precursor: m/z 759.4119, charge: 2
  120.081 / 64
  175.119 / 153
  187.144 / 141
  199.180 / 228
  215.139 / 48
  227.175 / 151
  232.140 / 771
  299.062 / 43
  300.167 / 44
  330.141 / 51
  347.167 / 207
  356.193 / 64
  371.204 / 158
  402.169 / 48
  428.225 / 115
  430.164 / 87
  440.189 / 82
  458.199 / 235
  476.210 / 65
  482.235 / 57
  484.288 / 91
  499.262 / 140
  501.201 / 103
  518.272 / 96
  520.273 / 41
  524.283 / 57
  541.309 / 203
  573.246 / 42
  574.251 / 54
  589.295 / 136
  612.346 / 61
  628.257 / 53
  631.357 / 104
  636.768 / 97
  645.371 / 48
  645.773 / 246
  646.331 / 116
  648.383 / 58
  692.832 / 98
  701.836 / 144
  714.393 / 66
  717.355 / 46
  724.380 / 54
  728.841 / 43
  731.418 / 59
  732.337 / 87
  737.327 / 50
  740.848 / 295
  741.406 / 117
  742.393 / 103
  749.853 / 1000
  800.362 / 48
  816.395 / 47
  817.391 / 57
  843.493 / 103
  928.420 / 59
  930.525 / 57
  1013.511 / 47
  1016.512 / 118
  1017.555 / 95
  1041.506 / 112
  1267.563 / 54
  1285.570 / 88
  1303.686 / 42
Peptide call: TLGTQSSPLLASASGK (prob. 0.90)
Modified residues: none
Chemical formula: C64H112N18O24
Calculated mass: 1516.8097 Da
Precursor mass error: -0.3 ppm
Intensity explained: 7%
Bond coverage: 5 of 15
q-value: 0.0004
Observed mass: 1516.809 Da
Stretches of unproven order: T1-L2, G3-Q5, P8-L10, A11-K16
Annotated peaks:
- 187.144: a2
- 843.493: y9
- 1017.555: y11
- 930.525: y10
- 215.139: b2
- 1303.686: y14
- 520.273: y6

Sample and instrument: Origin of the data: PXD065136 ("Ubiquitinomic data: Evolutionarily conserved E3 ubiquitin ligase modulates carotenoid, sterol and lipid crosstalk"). The sample was obtained from Phaffia rhodozyma. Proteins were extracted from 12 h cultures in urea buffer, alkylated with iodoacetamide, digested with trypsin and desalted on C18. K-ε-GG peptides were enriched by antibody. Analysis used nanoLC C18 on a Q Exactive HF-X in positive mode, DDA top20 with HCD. The sample: strain: CBS 6938; genotype: wild type; material: cells; time: 12 h culture; extract: K-ε-GG ubiquitin remnant peptide enrichment. Digestion enzyme: trypsin. How were the spectra acquired? On Q Exactive HF-X, using HCD.